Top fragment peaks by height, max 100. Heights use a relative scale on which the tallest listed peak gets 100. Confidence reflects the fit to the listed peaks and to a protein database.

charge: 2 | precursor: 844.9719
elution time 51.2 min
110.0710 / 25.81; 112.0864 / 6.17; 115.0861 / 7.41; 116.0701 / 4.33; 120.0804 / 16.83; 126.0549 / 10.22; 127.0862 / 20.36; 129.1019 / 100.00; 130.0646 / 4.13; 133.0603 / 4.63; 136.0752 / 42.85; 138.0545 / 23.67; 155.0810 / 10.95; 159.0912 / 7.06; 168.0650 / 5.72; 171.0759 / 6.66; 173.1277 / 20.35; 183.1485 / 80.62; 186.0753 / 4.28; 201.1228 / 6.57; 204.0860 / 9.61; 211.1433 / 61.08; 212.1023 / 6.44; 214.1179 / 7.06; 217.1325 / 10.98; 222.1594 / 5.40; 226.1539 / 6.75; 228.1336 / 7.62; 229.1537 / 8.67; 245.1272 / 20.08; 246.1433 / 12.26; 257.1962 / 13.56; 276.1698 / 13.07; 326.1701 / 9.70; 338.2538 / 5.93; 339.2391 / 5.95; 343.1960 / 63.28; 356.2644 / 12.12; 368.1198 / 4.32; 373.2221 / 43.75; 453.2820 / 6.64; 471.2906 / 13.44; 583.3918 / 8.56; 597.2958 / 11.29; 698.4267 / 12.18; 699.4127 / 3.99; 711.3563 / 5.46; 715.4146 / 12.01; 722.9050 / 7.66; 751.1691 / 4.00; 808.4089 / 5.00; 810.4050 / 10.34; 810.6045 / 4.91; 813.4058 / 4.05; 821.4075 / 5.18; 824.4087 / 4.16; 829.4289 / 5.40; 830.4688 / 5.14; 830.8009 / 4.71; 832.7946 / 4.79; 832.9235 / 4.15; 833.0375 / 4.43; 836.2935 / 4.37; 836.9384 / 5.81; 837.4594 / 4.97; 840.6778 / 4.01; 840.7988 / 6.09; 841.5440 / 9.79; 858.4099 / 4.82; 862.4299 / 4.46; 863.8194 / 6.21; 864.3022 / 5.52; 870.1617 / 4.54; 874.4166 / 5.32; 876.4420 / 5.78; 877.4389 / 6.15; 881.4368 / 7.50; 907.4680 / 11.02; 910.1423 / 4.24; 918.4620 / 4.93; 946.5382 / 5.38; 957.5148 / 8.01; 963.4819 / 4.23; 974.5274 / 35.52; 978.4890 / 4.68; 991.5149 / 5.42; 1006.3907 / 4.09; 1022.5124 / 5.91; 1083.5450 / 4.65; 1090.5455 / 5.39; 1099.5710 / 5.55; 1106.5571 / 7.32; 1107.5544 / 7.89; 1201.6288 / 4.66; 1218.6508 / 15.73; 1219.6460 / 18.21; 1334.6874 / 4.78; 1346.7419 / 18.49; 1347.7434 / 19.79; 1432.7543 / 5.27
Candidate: KKVNIDFEPFKPIN, probability 99%
Formula: C80H125N19O21
Calculated mass: 1687.9297 Da
Bond coverage: 10 of 13
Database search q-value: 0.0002
From protein: Eukaryotic peptide chain release factor subunit 1 (ETF1, P62495)
Precursor neutral mass: 1687.929 Da
Identified fragments:
y1	133.0603
y2	246.1433
y3	343.1960
y4	471.2906
y6	715.4146
y8	991.5149
y9	1106.5571
y10	1219.6460
y12	1432.7543
b2	257.1962
b3	356.2644
b5	583.3918
b6	698.4267
b8	974.5274
b10	1218.6508
b11	1346.7419
y2-H2O	228.1336
y3-NH3	326.1701
b3-H2O	338.2538
b3-NH3	339.2391
b4-NH3	453.2820
b8-NH3	957.5148
b10-NH3	1201.6288
a8	946.5382
PFK internal	373.2221
imm. F	120.0804
y9 isotope	1107.5544
b11 isotope	1347.7434

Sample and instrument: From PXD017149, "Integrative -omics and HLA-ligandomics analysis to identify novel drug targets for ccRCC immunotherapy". Sample from Homo sapiens. Experimental condition: material: tumor tissue; clinical group: clear cell renal cell carcinoma; extract: HLA class II peptides (Tü39 and L243 immunoprecipitation). The analysis was done without digesting the sample with a protease. Precursors were fragmented using HCD; instrument: LTQ Orbitrap.